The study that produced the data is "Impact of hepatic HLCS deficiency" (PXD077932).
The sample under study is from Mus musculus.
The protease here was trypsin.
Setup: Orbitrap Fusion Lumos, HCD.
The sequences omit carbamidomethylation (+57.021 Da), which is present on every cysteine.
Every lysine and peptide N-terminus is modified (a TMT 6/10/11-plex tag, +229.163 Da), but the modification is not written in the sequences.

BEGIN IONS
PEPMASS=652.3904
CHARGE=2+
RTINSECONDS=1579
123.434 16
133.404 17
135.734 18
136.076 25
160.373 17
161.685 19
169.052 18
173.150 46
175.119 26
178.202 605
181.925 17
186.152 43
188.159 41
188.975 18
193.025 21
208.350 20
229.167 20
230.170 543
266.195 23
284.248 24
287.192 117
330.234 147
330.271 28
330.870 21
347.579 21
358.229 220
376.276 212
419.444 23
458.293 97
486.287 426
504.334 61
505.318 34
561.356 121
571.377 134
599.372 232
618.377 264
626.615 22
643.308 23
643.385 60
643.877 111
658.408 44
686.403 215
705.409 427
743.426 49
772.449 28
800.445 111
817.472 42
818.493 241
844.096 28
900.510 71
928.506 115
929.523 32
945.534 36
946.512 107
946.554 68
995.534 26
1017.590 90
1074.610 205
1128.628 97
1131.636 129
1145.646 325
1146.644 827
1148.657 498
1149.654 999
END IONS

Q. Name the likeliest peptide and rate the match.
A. GAQLSGGQK
Est. probability: 99%

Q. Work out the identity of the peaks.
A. 376.28: y1 | 504.33: y2 | 561.36: y3 | 618.38: y4 | 705.41: y5 | 818.49: y6 | 946.55: y7 | 1017.59: y8 | 287.19: b1 | 358.23: b2 | 486.29: b3 | 599.37: b4 | 686.40: b5 | 743.43: b6 | 800.45: b7 | 928.51: b8 | 929.52: y7-NH3 | 330.23: a2 | 458.29: a3 | 571.38: a4 | 658.41: a5 | 772.45: a7 | 900.51: a8 | 643.39: p-H2O²⁺ | 643.88: p-NH3²⁺ | 230.17: cleaved tag

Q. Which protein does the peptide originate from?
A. Phosphatidylcholine translocator ABCB4 (Abcb4, P21440), residues 527 to 535; it is shared, with other genes numbering 3.

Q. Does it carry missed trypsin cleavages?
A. None present.

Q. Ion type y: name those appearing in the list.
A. y1, y2, y3, y4, y5, y6, y7 and y8.